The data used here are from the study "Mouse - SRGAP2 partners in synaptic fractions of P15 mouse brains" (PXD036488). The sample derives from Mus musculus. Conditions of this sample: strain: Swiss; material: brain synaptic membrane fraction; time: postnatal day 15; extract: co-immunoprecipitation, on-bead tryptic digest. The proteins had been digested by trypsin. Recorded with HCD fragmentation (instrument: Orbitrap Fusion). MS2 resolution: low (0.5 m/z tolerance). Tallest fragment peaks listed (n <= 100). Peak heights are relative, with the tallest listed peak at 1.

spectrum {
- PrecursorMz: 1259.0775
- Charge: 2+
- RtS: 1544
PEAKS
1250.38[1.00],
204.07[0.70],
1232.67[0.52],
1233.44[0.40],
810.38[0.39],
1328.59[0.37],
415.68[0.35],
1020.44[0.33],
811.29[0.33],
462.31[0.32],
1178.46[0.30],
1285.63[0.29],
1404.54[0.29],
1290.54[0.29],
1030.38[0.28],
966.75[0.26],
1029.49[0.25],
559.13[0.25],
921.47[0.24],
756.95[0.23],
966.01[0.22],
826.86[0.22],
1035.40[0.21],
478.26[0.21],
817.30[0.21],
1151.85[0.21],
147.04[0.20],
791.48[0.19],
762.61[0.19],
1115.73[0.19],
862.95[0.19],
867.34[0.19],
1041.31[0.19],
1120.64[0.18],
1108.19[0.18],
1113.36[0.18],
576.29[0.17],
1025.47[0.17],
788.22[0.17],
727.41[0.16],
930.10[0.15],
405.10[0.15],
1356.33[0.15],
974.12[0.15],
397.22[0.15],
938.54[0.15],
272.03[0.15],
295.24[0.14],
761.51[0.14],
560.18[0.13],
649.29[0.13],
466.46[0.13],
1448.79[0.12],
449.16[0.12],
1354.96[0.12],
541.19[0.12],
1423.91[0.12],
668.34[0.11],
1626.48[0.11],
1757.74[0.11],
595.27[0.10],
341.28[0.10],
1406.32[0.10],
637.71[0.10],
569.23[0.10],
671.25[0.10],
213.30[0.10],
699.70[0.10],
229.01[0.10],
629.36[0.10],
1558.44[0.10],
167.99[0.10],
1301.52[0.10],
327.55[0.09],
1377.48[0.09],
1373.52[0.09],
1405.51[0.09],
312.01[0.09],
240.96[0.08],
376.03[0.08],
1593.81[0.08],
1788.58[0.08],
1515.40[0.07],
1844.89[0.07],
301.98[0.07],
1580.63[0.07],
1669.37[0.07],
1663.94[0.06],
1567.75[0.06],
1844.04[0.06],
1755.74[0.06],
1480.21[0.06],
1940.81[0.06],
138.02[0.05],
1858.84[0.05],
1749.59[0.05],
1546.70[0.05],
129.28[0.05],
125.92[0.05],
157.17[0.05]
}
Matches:
1. TLTENYAARPDGDYTSSVNGGNSK - 99%
Formula: C104H161N31O42 | Precursor mass error: -0.4 ppm | Share of listed intensity explained: 27% | Cleavages seen: 11 of 23 | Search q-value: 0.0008 | Taxon: Mus musculus
Annotated peaks: p-H2O(2+) (1250.38), b11 (1232.67), b9 (1020.44), y5 (462.31), y13 (1285.63), b13 (1404.54), b5 (559.13), y1 (147.04), y8 (762.61), y17(2+) (862.95), y11 (1113.36), y6 (576.29), y4 (405.10), b5-H2O (541.19), b13 iso1 (1405.51), b14 (1567.75), b16 (1755.74), y19-H2O (1940.81), y1-H2O (129.28)